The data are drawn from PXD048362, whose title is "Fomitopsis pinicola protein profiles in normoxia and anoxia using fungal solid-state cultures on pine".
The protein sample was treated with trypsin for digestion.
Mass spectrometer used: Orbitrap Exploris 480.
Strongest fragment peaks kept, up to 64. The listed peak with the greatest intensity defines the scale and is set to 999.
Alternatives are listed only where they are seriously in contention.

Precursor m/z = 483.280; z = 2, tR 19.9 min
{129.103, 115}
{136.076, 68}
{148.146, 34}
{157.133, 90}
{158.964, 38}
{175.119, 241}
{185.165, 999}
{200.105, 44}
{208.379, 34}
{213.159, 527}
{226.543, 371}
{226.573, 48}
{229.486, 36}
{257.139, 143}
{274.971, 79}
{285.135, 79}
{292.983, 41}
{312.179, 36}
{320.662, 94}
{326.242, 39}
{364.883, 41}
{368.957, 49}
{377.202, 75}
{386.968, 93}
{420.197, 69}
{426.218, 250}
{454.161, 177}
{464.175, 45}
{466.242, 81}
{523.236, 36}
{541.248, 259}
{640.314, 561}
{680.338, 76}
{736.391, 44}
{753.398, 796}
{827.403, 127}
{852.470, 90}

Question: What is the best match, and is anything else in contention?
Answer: LVIVDNHR
Assignment confidence: firm, 99%

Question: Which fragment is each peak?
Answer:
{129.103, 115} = unassigned
{136.076, 68} = unassigned
{148.146, 34} = unassigned
{157.133, 90} = unassigned
{158.964, 38} = unassigned
{175.119, 241} = y1
{185.165, 999} = a2
{200.105, 44} = unassigned
{208.379, 34} = unassigned
{213.159, 527} = b2
{226.543, 371} = unassigned
{226.573, 48} = unassigned
{229.486, 36} = unassigned
{257.139, 143} = unassigned
{274.971, 79} = unassigned
{285.135, 79} = unassigned
{292.983, 41} = unassigned
{312.179, 36} = y2
{320.662, 94} = y5^2
{326.242, 39} = b3
{364.883, 41} = unassigned
{368.957, 49} = unassigned
{377.202, 75} = y6^2
{386.968, 93} = unassigned
{420.197, 69} = unassigned
{426.218, 250} = y3
{454.161, 177} = unassigned
{464.175, 45} = unassigned
{466.242, 81} = unassigned
{523.236, 36} = y4-H2O
{541.248, 259} = y4
{640.314, 561} = y5
{680.338, 76} = unassigned
{736.391, 44} = unassigned
{753.398, 796} = y6
{827.403, 127} = unassigned
{852.470, 90} = y7